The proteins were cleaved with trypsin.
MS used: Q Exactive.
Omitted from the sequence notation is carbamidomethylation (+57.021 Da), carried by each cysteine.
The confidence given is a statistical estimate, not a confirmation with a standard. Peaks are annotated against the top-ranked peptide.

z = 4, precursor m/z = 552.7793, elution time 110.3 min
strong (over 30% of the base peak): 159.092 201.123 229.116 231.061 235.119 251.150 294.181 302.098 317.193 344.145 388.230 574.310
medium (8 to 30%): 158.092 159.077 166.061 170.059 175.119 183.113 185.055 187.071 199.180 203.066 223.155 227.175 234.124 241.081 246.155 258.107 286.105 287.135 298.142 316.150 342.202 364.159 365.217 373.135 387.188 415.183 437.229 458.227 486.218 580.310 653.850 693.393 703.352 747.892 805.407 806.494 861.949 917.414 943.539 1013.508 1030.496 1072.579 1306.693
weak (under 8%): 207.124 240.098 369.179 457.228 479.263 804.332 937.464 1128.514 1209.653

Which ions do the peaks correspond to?
183.113 is y(3)++ | 240.098 is b(3)-H2O | 258.107 is b(3) | 287.135 is internal-TNA | 294.181 is y(2) | 298.142 is internal-LDS-H2O | 302.098 is internal-ADD | 316.150 is internal-LDS | 342.202 is internal-DLL | 344.145 is internal-DDL | 364.159 is internal-PHE | 365.217 is y(3) | 373.135 is b(4) | 415.183 is internal-ADDL | 457.228 is internal-DDLL | 458.227 is a(5) | 479.263 is y(4) | 486.218 is b(5) | 580.310 is y(5) | 653.850 is y(11)++ | 693.393 is y(6) | 747.892 is y(13)++ | 805.407 is y(14)++ | 861.949 is y(15)++ | 943.539 is y(8) | 1072.579 is y(9) | 1209.653 is y(10) | 1306.693 is y(11)

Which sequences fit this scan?
AADDLLDSTPHEHLLTNAFK [0.99]
Probable second peptide in the scan: LHWSLYHPGASEQEWAAAR, 4+, precursor 553.02. Ions: 175.119 is y(1) | 246.155 is y(2) | 251.150 is b(2) | 317.193 is y(3) | 388.230 is y(4) | 437.229 is b(3) | 574.310 is y(5) | 703.352 is y(6) | 937.464 is b(7)